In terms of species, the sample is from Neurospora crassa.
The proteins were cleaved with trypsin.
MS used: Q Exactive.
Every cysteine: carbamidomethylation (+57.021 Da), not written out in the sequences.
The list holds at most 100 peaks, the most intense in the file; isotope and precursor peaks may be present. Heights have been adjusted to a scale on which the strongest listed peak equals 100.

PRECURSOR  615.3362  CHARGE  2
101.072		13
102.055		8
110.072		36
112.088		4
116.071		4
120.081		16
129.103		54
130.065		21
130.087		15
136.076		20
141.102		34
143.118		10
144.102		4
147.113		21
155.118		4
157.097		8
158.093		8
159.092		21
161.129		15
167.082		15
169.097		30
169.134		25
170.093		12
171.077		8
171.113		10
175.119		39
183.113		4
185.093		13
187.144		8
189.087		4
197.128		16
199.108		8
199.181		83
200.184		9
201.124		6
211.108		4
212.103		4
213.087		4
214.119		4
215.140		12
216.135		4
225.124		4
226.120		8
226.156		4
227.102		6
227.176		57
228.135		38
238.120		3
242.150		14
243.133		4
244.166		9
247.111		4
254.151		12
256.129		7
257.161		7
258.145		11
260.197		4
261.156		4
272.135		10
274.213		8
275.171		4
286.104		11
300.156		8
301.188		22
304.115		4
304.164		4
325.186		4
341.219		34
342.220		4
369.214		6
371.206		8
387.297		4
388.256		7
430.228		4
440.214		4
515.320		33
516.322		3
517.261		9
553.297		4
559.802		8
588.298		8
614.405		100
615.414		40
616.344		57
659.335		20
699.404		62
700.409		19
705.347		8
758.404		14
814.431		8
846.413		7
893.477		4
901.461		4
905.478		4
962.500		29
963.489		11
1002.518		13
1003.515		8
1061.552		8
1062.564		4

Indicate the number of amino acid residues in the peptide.
Number of residues: 13.

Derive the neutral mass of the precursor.
1228.658 Da, where the mass equals 2 times (m/z − 1.00728).

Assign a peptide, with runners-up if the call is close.
APVGFVAASEGPK
ID confidence: probable, 90%
Alternative assignments: -

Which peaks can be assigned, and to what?
ion	m/z
y1	147.11
y2	244.17
y3	301.19
y4	430.23
y5	517.26
y6	588.30
y7	659.34
y8	758.40
y9	905.48
y10	962.50
y11	1061.55
b2	169.10
b4	325.19
y1-H2O	129.10
y1-NH3	130.09
y2-H2O	226.16
a2	141.10
E immonium	102.06
F immonium	120.08
y11 iso1	1062.56

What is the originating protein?
Pre-mRNA-splicing factor syf1 (msp-41, Q7SAK5), residues 793 to 805.

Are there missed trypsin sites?
No missed cleavages.